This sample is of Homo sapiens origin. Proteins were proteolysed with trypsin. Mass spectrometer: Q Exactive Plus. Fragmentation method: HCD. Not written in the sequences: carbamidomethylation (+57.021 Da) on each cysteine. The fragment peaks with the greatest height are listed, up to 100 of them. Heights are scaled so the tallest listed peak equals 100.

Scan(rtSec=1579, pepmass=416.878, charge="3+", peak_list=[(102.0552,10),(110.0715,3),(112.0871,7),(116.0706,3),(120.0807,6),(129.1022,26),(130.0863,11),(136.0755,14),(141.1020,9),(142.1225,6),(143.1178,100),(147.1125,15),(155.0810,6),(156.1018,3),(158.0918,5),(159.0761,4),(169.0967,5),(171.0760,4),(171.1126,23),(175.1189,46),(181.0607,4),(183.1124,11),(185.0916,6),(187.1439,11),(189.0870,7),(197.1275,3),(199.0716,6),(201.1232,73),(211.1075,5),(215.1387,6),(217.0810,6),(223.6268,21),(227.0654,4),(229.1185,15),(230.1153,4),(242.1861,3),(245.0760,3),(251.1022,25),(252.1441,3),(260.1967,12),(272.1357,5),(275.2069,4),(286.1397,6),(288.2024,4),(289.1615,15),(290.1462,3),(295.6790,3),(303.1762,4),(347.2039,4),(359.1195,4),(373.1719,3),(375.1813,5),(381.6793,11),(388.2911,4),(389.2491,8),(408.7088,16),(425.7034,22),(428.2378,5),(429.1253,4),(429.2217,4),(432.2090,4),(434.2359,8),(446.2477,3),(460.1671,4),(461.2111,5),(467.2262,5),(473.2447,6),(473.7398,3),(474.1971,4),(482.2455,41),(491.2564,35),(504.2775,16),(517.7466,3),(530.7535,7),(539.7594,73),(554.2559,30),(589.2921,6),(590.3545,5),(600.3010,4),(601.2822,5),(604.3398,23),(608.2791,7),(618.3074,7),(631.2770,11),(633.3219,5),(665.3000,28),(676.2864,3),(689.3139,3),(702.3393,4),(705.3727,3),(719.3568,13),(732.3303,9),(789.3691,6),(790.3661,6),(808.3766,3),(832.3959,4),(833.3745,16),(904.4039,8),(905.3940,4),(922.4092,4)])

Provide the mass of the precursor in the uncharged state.
1247.612 Da, obtained as 3 × (m/z − 1.00728).

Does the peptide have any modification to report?
Modifications to report: none.

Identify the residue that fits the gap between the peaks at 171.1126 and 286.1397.
Delta = 115.0271; match: aspartate (D) (residue mass 115.0269).

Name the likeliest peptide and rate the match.
AVDITTSDRDR
Match confidence: secure, 99%

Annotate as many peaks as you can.
immonium R-NH3 at 112.09, a2 at 143.12, y1-NH3 at 158.09, b2 at 171.11, y1 at 175.12, y3^2 at 223.63, y2-H2O at 272.14, b3 at 286.14, y2 at 290.15, y6^2 at 375.18, y7^2 at 425.70, y3-H2O at 428.24, y3-NH3 at 429.22, y3 at 446.25, y8-H2O^2 at 473.24, internal SDRD at 474.20, y8^2 at 482.25, y9-H2O^2 at 530.75, y9^2 at 539.76, y10^2 at 589.29, y5-NH3 at 631.28, y6-NH3 at 732.33, y7-H2O at 832.40, y7-NH3 at 833.37
Another precursor seems to contribute: EVLGSATR/2 at m/z 416.73, with b2 at 229.12, y3 at 347.20, y4 at 434.24, y5 at 491.26, y6 at 604.34